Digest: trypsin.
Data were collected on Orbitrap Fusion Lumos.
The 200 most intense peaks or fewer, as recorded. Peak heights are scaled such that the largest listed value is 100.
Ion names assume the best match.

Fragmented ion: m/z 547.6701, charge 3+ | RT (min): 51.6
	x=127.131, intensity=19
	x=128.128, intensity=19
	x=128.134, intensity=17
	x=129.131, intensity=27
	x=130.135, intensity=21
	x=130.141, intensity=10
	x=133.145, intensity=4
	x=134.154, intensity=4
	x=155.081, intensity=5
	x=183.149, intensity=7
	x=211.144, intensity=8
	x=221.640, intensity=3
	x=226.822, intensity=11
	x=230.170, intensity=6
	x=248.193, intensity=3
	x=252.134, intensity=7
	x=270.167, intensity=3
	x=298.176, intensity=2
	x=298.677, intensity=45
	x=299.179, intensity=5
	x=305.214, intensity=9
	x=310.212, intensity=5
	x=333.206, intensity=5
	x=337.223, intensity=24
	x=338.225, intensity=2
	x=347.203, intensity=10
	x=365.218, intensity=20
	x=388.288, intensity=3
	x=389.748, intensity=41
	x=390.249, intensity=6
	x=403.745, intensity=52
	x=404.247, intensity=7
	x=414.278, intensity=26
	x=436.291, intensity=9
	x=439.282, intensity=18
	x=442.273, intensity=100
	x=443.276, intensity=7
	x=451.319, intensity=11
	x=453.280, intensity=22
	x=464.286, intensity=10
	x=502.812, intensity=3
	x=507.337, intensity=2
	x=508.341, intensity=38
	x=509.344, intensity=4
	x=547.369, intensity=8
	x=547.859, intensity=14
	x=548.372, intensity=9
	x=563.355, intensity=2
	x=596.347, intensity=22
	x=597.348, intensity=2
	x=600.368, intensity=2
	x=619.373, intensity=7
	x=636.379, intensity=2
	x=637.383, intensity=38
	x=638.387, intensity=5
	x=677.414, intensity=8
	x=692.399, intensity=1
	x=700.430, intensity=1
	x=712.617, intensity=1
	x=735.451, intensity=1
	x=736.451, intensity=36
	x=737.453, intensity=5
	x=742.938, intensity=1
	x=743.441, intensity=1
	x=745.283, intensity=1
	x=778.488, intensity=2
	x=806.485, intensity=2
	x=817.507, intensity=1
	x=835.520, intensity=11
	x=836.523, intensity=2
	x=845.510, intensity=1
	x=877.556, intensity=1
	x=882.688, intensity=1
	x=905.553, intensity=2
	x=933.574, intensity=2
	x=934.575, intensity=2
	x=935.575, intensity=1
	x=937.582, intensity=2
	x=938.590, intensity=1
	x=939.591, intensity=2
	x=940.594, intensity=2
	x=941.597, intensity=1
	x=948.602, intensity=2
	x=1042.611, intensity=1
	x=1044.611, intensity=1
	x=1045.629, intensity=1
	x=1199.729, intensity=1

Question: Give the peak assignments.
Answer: 442.27 is b1, 403.75 is b5^2, 298.68 is b3^2, 637.38 is y3, 508.34 is y2, 736.45 is y4, 129.13 is tag reporter, 414.28 is a1, 596.35 is b3, 453.28 is b6^2, 130.14 is tag reporter, 365.22 is internal-PGPL, 127.13 is tag reporter, 128.13 is tag reporter, 128.13 is tag reporter, 451.32 is y1, 835.52 is y5, 130.14 is tag reporter, 464.29 is internal-PGPLV, 347.20 is b4^2, 305.21 is cleaved tag, 211.14 is internal-PL, 252.13 is internal-PGP, 404.25 is b5^2 M+1, 183.15 is internal-PL-CO, 443.28 is b1 M+1, 619.37 is y3-H2O, 155.08 is internal-PG, 737.45 is y4 M+1, 638.39 is y3 M+1, 310.21 is internal-PLV, 299.18 is b3^2 M+1, 509.34 is y2 M+1, 133.15 is tag reporter, 134.15 is tag reporter, 270.17 is b2^2, 221.64 is b1^2, 502.81 is b7^2, 806.49 is b5, 836.52 is y5 M+1, 948.60 is y6, 563.36 is internal-PGPLVV, 597.35 is b3 M+1, 905.55 is b6, 600.37 is y9^2, 778.49 is a5, 817.51 is y5-H2O, 877.56 is a6, 1199.73 is y9

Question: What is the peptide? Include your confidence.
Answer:
#1 [TMTpro]-HPGPLVVEGK[TMTpro]: 99%

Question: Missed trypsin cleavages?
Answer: None were missed.

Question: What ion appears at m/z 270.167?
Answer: At m/z 270.167: b2^2, corresponding to the first 2 residues (HP), charge 2+.

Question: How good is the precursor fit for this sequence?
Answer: Calculation gives m/z 547.6708, hence an error of -1.3 ppm.

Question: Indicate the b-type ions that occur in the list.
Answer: b1, b2, b3, b4, b5, b6 and b7.